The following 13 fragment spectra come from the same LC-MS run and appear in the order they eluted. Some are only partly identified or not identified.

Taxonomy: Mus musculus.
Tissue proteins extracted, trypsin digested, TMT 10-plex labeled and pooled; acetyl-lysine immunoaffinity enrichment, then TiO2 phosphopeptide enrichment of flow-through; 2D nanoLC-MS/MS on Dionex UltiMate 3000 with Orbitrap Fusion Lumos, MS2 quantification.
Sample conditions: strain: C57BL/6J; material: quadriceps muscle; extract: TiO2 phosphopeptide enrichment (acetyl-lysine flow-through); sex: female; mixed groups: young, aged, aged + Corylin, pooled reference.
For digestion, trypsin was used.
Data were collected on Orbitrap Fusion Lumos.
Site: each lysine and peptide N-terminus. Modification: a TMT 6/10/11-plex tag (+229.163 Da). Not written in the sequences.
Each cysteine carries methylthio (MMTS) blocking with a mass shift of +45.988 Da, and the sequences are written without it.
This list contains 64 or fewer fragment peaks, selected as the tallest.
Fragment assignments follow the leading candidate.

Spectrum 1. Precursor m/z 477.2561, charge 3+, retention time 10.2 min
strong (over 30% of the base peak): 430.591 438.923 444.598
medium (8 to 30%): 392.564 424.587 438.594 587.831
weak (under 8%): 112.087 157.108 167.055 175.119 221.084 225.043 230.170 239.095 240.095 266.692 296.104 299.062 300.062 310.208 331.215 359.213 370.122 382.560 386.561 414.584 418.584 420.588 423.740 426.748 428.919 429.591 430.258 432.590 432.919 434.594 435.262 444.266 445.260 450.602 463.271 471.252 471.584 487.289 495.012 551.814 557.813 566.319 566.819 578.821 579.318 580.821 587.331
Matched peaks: y1 = 175.119, y2 2+ = 266.692, y3 2+ = 331.215, b1 = 359.213, y1-H2O = 157.108, y5-NH3 2+ = 444.266, y6-H3PO4 2+ = 487.289, parent-H3PO4 3+ = 444.598, parent-H2O 3+ = 471.252, parent-NH3 3+ = 471.584, Imm-R-NH3 = 112.087, tag ion = 230.170
Putative peptide: ES[Phospho]SREKR, probability 0.15; or ESS[Phospho]REKR, probability 0.10

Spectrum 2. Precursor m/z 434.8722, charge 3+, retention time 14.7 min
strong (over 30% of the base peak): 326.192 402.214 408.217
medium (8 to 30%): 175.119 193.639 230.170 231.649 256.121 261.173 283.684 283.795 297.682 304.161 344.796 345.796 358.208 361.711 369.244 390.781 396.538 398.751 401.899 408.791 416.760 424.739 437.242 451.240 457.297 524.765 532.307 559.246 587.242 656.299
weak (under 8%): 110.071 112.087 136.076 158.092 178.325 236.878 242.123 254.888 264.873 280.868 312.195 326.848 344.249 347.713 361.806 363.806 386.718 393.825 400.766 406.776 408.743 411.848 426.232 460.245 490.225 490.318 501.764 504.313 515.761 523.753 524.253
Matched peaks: y1 = 175.119, y2 = 304.161, y4 = 490.225, b1 2+ = 193.639, y1-NH3 = 158.092, y5-H3PO4 = 559.246, y6-H3PO4 = 656.299, b2-NH3 = 532.307, b4-H3PO4 2+ = 358.208, b5-H3PO4 2+ = 386.718, b6-H3PO4 2+ = 451.240, b7-H3PO4 2+ = 515.761, parent-H3PO4 3+ = 402.214, Imm-R-NH3 = 112.087, Imm-Y = 136.076, tag ion = 230.170
Putative peptide: RYPS[Phospho]GEER, probability 0.60

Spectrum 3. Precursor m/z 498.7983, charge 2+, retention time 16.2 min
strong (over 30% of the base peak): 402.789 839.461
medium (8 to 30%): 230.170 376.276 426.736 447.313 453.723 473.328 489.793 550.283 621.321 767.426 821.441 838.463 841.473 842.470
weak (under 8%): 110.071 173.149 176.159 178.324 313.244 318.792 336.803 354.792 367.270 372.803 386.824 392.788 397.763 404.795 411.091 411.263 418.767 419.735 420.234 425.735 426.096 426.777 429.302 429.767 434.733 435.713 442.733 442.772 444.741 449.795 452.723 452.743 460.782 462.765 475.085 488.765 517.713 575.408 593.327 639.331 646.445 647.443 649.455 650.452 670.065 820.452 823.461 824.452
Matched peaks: nothing assigned
Putative peptide: no reliable match

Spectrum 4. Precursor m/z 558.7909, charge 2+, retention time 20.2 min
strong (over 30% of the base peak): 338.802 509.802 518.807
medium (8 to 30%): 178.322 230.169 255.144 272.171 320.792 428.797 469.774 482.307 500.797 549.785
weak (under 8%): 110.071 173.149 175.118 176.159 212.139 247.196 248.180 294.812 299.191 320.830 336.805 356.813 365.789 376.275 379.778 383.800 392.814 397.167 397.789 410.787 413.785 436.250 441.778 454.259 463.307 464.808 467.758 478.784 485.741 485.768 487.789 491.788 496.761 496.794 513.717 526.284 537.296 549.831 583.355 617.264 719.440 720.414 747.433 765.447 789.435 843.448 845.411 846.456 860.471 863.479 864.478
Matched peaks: y1 = 175.118, y2 = 272.171, y4 = 482.307, y5 = 583.355, y6 = 720.414, b1 = 397.167, b5 = 845.411, y2-NH3 = 255.144, b2-H3PO4 = 436.250, b3-H3PO4 = 537.296, b3-H2O = 617.264, b5-H3PO4 = 747.433, parent-H3PO4 2+ = 509.802, parent-H2O 2+ = 549.785, Imm-H = 110.071, tag ion = 230.169
Putative peptide: S[Phospho]HTPIPR, probability 0.85
Formula: C43[13C]4H79N13[15N]O15P; Calculated mass: 1115.5691 Da; Precursor mass error: -1.7 ppm; Taxon: Mus musculus

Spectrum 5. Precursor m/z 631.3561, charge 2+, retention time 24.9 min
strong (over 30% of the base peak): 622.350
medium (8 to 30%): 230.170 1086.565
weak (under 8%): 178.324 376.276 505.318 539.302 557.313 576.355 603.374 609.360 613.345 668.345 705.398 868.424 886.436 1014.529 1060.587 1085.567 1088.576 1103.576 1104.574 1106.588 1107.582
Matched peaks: nothing assigned
Putative peptide: not identified

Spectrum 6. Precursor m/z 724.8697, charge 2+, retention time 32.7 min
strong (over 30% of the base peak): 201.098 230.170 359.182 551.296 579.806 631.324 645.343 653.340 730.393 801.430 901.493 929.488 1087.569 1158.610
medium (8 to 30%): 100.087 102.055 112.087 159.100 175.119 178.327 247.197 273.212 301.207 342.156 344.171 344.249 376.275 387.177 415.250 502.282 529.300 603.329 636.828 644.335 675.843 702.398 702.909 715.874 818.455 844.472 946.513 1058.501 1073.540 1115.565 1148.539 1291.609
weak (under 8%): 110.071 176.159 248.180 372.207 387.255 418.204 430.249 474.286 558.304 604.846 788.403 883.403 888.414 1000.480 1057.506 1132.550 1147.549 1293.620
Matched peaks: nothing assigned
Putative peptide: no peptide assigned

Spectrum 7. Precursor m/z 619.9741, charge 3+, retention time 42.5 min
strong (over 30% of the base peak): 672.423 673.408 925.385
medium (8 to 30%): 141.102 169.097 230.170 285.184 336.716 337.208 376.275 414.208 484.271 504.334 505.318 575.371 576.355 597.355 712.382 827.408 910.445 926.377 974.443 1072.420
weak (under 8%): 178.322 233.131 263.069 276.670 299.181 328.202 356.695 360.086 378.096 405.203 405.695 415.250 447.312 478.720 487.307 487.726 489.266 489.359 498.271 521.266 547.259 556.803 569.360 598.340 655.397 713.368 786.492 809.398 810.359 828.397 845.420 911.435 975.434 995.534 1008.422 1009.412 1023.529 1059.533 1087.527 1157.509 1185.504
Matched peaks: y1 = 376.275, y2 = 447.312, y5 = 786.492, b7 = 1072.420, tag ion = 230.170
Putative peptide: M[Oxidation]SSMQM[Oxidation]DPELAK, probability 0.15; or MSSM[Oxidation]QM[Oxidation]DPELAK, probability 0.10

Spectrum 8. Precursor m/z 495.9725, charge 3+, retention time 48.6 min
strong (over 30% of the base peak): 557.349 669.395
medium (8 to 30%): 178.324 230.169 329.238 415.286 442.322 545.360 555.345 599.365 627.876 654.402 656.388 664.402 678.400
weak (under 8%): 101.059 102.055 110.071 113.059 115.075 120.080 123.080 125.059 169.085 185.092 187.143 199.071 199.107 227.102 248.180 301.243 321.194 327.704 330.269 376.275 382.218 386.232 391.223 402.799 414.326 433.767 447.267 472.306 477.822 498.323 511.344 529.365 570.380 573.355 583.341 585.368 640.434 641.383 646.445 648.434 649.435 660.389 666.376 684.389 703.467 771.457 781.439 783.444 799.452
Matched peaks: nothing assigned
Putative peptide: unknown

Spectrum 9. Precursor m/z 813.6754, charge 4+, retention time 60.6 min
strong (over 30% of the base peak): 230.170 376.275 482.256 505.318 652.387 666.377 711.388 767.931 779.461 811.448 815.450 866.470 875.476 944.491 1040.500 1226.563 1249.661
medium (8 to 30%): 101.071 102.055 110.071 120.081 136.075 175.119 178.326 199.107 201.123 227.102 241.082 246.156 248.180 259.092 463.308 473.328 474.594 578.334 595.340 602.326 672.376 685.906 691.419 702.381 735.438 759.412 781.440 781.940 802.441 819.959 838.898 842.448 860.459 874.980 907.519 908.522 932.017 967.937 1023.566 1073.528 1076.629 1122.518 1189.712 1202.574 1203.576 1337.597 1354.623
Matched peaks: nothing assigned
Putative peptide: unknown

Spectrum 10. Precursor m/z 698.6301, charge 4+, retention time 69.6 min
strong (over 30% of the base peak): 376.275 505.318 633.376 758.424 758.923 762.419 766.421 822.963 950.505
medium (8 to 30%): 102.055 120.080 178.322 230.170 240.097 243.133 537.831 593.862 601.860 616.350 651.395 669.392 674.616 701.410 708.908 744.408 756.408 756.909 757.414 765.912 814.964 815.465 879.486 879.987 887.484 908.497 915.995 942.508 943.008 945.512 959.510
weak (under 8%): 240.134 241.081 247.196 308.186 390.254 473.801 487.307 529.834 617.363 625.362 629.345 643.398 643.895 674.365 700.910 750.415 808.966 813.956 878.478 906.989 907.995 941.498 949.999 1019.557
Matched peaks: nothing assigned
Putative peptide: no reliable match

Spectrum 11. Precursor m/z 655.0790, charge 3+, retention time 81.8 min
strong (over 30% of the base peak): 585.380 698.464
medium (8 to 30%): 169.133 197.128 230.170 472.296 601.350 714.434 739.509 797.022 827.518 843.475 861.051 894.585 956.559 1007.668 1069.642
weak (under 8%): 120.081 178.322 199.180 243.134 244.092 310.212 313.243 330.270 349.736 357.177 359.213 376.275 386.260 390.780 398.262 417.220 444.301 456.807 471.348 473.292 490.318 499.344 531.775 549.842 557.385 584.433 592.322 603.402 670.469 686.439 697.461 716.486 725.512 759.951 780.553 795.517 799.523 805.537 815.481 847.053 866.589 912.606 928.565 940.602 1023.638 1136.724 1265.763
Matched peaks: nothing assigned
Putative peptide: no peptide assigned

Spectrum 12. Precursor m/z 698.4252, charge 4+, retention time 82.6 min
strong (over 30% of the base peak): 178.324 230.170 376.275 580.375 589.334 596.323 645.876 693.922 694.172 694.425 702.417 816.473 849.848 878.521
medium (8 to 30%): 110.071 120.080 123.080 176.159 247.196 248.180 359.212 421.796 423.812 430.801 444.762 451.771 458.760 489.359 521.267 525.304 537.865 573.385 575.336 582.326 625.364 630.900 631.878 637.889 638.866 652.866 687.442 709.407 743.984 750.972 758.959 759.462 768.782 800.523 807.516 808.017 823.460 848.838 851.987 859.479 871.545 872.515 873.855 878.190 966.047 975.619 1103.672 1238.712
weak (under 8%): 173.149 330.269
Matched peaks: nothing assigned
Putative peptide: no confident match

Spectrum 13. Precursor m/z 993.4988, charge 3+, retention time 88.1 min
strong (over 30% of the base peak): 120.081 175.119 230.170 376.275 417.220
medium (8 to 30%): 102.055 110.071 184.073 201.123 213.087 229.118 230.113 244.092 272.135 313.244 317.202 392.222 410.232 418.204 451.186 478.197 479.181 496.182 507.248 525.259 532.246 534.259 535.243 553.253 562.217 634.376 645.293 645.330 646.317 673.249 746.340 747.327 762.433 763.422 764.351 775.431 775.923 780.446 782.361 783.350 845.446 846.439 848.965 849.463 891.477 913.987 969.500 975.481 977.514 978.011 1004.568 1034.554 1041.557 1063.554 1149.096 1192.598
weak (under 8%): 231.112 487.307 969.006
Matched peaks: nothing assigned
Putative peptide: unassigned